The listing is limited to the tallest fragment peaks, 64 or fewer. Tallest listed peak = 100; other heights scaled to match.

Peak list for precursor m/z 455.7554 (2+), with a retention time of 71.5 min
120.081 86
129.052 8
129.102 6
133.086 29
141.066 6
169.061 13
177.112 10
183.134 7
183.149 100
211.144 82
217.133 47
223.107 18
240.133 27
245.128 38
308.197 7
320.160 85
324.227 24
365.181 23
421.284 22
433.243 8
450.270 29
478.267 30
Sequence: unassigned
Measured neutral mass: 909.496 Da

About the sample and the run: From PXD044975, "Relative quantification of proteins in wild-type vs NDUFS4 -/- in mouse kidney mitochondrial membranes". Species of origin: Mus musculus. Conditions of this sample: material: kidney mitochondrial membranes; genotype: wild type; health: healthy; time: age 4-5 weeks. Cleaved with trypsin. The instrument in this experiment was Q Exactive HF; ions were fragmented by HCD.